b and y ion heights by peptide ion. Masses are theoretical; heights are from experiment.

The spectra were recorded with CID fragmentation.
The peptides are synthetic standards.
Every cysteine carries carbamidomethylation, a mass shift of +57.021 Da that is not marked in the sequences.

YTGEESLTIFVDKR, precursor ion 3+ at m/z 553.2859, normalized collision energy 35
(265.118 0.09) [b2]
(303.214 0.04) [y2]
(496.300 0.01) [y8++]
(539.816 0.03) [y9++]
(604.338 0.06) [y10++]
(668.859 0.03) [y11++]
(697.370 1.00) [y12++]
(747.894 0.18) [y13++]

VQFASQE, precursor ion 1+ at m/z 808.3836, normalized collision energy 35
(228.134 0.02) [b2]
(276.119 0.07) [y2]
(363.151 0.12) [y3]
(375.203 0.20) [b3]
(434.188 0.27) [y4]
(446.240 0.32) [b4]
(533.272 0.29) [b5]
(581.257 1.00) [y5]
(661.330 0.84) [b6]
(709.315 0.03) [y6]

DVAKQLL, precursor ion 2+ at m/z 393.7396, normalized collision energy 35
(132.102 0.08) [y1]
(215.103 0.39) [b2]
(245.186 0.03) [y2]
(286.140 0.04) [b3]
(328.192 0.07) [b6++]
(336.226 0.01) [y6++]
(373.245 0.02) [y3]
(501.340 0.06) [y4]
(542.293 0.04) [b5]
(572.377 1.00) [y5]
(655.377 0.32) [b6]